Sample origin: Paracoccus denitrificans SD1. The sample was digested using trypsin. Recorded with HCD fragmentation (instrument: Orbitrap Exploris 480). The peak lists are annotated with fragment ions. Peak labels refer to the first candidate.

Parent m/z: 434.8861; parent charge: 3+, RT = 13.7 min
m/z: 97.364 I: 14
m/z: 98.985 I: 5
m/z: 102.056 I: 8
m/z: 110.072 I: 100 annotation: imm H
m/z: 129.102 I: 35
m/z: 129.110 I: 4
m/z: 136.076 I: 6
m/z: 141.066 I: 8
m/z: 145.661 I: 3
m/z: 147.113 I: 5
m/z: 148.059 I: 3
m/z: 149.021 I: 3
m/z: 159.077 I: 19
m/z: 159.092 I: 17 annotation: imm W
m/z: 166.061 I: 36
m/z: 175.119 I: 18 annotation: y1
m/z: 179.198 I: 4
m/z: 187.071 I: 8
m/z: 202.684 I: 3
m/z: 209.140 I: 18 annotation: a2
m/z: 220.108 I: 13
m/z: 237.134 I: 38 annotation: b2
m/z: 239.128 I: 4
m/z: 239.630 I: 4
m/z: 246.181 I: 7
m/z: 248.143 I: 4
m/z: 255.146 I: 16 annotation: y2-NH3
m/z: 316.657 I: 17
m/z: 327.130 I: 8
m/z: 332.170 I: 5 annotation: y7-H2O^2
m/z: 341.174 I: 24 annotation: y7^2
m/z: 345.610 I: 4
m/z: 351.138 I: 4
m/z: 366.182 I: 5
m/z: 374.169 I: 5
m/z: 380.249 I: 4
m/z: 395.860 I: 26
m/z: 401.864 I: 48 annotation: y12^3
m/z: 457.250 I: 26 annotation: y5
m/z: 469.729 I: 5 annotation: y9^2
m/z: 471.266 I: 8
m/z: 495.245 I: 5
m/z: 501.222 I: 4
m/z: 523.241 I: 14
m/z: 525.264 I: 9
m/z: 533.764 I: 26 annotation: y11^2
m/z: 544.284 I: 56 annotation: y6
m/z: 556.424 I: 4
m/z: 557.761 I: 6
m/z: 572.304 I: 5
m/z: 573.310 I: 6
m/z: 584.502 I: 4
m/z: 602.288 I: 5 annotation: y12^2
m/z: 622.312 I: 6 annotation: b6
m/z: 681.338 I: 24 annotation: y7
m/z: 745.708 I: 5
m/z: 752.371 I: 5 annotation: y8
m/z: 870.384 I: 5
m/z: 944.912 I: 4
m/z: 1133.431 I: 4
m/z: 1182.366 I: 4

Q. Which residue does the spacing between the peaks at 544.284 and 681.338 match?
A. The difference is 137.054, which corresponds to histidine (H), residue mass 137.059.

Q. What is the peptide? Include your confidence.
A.
#1 VHGAWAHSGGAPR [99%]